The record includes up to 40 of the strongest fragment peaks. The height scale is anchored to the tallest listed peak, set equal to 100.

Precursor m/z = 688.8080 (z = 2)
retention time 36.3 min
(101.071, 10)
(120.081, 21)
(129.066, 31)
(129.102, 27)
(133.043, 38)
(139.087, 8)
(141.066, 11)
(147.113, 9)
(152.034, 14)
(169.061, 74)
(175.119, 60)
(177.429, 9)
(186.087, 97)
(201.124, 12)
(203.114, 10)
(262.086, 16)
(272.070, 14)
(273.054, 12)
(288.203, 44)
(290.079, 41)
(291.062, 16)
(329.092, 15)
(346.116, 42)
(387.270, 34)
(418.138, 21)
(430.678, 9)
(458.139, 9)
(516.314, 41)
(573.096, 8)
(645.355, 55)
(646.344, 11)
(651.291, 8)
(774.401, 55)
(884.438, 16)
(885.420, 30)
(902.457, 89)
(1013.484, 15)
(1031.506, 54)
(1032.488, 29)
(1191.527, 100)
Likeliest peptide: GQC(+57.02)EQEEEVLR - very strong, 99%
Mods: carbamidomethylation on C3
Calculated monoisotopic mass: 1375.6038 Da
Precursor error: -1.7 ppm
Cleavages seen: 9 of 10
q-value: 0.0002
Taxon: Mus musculus
Neutral mass: 1375.601 Da
Ions assigned:
(101.071, 10) = imm Q
(120.081, 21) = ?
(129.066, 31) = ?
(129.102, 27) = ?
(133.043, 38) = imm C(cam)
(139.087, 8) = ?
(141.066, 11) = ?
(147.113, 9) = ?
(152.034, 14) = ?
(169.061, 74) = b2-NH3
(175.119, 60) = y1
(177.429, 9) = ?
(186.087, 97) = b2
(201.124, 12) = ?
(203.114, 10) = ?
(262.086, 16) = internal-C(+57.02)E-CO
(272.070, 14) = internal-C(+57.02)E-H2O
(273.054, 12) = ?
(288.203, 44) = y2
(290.079, 41) = internal-C(+57.02)E
(291.062, 16) = ?
(329.092, 15) = b3-NH3
(346.116, 42) = b3
(387.270, 34) = y3
(418.138, 21) = internal-QC(+57.02)E
(430.678, 9) = ?
(458.139, 9) = b4-NH3
(516.314, 41) = y4
(573.096, 8) = ?
(645.355, 55) = y5
(646.344, 11) = ?
(651.291, 8) = y10-H2O(2+)
(774.401, 55) = y6
(884.438, 16) = y7-H2O
(885.420, 30) = ?
(902.457, 89) = y7
(1013.484, 15) = y8-H2O
(1031.506, 54) = y8
(1032.488, 29) = ?
(1191.527, 100) = y9

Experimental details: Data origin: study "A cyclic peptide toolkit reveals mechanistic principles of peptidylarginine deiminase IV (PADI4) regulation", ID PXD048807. Taxonomy: Mus musculus. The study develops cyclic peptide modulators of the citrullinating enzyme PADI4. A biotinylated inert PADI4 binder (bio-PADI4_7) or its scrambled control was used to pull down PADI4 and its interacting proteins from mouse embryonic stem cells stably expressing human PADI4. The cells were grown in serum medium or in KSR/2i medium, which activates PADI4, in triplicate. Experimental condition: strain: E14 mouse embryonic stem cells; material: cell lysate; genotype: stable expression of human PADI4; extract: cyclic peptide pull-down. Digestion enzyme: trypsin. MS2 spectra: HCD, acquired on Q Exactive.